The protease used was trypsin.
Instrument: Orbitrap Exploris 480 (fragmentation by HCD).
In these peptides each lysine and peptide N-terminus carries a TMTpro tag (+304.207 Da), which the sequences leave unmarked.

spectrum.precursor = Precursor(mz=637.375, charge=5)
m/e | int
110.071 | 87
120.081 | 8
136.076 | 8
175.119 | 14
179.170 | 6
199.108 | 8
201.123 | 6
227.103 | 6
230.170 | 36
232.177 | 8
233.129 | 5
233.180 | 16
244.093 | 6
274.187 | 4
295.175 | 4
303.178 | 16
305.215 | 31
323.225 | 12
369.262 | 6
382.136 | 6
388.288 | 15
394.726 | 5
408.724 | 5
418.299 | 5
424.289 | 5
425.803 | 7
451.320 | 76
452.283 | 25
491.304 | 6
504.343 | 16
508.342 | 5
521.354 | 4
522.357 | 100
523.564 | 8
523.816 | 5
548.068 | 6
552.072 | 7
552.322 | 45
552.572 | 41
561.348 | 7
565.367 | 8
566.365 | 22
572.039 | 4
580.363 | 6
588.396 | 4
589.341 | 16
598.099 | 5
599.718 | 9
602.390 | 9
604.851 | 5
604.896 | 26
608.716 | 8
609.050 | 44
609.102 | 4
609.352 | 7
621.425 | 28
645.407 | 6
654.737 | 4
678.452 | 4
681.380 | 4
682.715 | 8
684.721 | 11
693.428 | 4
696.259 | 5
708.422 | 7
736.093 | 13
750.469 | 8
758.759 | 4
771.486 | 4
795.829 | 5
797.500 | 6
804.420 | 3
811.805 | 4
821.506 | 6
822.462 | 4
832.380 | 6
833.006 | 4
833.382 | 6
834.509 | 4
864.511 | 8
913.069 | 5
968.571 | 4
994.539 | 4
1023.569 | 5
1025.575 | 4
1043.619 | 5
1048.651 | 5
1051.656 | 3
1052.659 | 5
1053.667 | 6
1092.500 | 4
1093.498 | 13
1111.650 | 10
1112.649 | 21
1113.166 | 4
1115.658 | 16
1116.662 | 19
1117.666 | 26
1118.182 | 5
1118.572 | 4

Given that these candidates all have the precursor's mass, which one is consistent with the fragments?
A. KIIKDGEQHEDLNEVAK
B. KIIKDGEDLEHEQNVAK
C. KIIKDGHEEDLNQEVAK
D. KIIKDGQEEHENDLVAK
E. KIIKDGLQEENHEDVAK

Candidate A, KIIKDGEQHEDLNEVAK. Matched fragment ions of the b and y series: 14 for A, 7 for B, 8 for C, 8 for D and 6 for E.

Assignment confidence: 0.99
Explained peaks: y2 (522.357), imm H (110.071), y1 (451.320), b8+++ (609.050), cleaved tag (305.215), y3 (621.425), b7+++ (566.365), b5+++ (504.343), b11+++ (736.093), y4 (750.469), y5 (864.511), b2++ (425.803), internal-HED (382.136), b1++ (369.262), b8++ (913.069), b9+++ (654.737), b13+++ (811.805)